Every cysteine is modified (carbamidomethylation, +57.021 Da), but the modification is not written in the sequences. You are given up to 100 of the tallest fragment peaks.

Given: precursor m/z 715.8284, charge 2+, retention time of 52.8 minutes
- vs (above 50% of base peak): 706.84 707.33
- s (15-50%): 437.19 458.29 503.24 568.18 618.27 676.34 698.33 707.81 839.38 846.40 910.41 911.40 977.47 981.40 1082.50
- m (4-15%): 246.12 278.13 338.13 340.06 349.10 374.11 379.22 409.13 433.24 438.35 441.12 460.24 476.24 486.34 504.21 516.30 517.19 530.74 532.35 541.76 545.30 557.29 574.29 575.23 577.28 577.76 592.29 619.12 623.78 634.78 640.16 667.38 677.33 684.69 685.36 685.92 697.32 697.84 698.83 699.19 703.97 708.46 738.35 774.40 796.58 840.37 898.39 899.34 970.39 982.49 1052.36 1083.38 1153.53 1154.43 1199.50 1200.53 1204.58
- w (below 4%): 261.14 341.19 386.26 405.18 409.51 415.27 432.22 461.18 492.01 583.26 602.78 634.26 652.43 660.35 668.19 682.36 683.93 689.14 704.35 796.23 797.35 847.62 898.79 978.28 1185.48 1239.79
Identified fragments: 246.12 [y2]; 374.11 [y3]; 503.24 [y4]; 618.27 [y5]; 846.40 [y7]; 977.47 [y8]; 1185.48 [b10]; 338.13 [b3-NH3]; 437.19 [b4-NH3]; 568.18 [b5-NH3]; 697.32 [b6-NH3]; 910.41 [b8-H2O]; 557.29 [a5]; 706.84 [precursor-H2O++]; 438.35 [b4-NH3 iso1]; 504.21 [y4 iso1]; 619.12 [y5 iso1]; 978.28 [y8 iso1]
First choice: QPEVMEVDEQAR
Reliability: 99%
Modified residues: none
Explained intensity: 32%
Bonds covered: 6 of 11
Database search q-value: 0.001
Protein: HMG box domain-containing protein (AB1Y20_002792, A0AB34JAE1)
Position in protein: 35-46
Measured neutral mass: 1429.642 Da
Stretches of unproven order: Q1-V4, E6-V7, A11-R12

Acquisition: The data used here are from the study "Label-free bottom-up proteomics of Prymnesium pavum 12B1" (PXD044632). The biological source of the sample is Prymnesium parvum. Sample conditions: strain: 12B1; material: lyophilized cell pellet; extract: tryptic peptides (urea/SDS lysate). The proteins underwent trypsin digestion. These are CID spectra acquired on Orbitrap Fusion. The fragment scans are low resolution (about ±0.5 m/z).